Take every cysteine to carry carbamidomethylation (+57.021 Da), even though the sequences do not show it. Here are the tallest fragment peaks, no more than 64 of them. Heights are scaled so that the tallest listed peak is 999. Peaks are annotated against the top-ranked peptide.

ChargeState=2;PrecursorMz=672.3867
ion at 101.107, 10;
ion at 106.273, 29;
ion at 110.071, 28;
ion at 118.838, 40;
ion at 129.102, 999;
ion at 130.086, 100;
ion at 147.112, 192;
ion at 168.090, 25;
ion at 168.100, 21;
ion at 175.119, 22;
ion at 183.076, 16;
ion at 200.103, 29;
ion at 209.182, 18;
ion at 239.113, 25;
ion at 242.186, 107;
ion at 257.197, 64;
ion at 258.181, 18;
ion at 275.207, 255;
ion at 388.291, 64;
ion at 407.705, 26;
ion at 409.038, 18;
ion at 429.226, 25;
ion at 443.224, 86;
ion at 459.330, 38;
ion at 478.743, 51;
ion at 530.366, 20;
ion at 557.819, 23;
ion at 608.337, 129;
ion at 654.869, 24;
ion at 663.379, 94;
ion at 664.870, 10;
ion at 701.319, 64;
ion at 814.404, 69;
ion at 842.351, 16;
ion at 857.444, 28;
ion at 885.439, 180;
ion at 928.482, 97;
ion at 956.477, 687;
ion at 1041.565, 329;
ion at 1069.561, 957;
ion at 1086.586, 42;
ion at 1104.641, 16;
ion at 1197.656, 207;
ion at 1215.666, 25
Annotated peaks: 147.112 y1 +K; 275.207 y2 +K; 388.291 y3 +L; 459.330 y4 +A; 530.366 y5 +A; 200.103 b2 +AQ; 701.319 b6; 814.404 b7 +L; 407.705 b7²⁺; 885.439 b8 +A; 443.224 b8²⁺; 956.477 b9 +A; 478.743 b9²⁺; 1069.561 b10 +L; 1197.656 b11 +K; 129.102 y1-H2O; 130.086 y1-NH3; 257.197 y2-H2O; 258.181 y2-NH3; 183.076 b2-NH3; 857.444 a8; 928.482 a9; 1041.565 a10; 663.379 precursor-H2O²⁺; 242.186 int LK; 101.107 imm. K
Call: AQSREQ[Deamidated]LAALKK, probability 0.90
PTMs: deamidation on Q6 | Formula: C57H102N18O19 | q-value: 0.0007 | Protein match: ATPase inhibitor, mitochondrial (ATP5IF1, Q9UII2) | Residues: 61-72 | Protein's organism: Homo sapiens

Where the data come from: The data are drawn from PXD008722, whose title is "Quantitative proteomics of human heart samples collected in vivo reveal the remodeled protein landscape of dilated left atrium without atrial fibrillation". The sample analysed here came from Homo sapiens. Deep label-free proteomics of cardiac biopsies taken during mitral valve surgery from patients with mitral valve regurgitation and dilated left atrium but no atrial fibrillation, comparing right atrium, left atrium and left ventricle. These runs cover only right atrial biopsies from three individuals, each pre-fractionated into 12 high-pH fractions. The proteins underwent trypsin digestion. Mass spectrometer: Q Exactive. Fragmentation method: HCD.